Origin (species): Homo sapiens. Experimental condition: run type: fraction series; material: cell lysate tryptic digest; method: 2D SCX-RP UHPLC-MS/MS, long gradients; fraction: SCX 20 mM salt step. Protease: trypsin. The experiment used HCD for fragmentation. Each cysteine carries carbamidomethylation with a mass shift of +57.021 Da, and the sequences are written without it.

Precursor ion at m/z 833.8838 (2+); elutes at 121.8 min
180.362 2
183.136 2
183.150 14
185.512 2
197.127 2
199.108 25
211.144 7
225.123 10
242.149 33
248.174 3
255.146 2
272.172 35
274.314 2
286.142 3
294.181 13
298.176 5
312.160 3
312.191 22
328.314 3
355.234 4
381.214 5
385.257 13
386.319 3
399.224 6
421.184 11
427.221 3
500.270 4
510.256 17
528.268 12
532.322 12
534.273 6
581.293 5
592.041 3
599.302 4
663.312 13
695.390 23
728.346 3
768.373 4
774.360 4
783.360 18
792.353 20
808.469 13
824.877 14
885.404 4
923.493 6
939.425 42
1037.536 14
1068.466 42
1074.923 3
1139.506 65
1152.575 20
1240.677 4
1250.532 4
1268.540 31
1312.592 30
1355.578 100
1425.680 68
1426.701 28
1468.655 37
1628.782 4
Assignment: TPLSEAEFEEIMN[+0.9840]R
Confidence: 99%
Other candidates: none found
Modified residues: deamidation on N13; Molecular formula: C71H111N17O27S; Monoisotopic mass: 1665.7556 Da; Mass error: -1.5 ppm; Matched intensity: 60%; Protein's organism: Homo sapiens
Peak annotations: 183.150 is PL-CO internal, 199.108 is b(2), 211.144 is PL internal, 294.181 is b(3)-H2O, 298.176 is PLS internal, 312.191 is b(3), 381.214 is b(4)-H2O, 399.224 is b(4), 421.184 is y(3), 427.221 is PLSE internal, 500.270 is a(5), 510.256 is b(5)-H2O, 528.268 is b(5), 534.273 is y(4), 581.293 is b(6)-H2O, 599.302 is b(6), 663.312 is y(5), 728.346 is b(7), 783.360 is y(13)^2+, 792.353 is y(6), 824.877 is parent-H2O^2+, 939.425 is y(7), 1068.466 is y(8), 1139.506 is y(9), 1250.532 is y(10)-H2O, 1268.540 is y(10), 1355.578 is y(11), 1468.655 is y(12)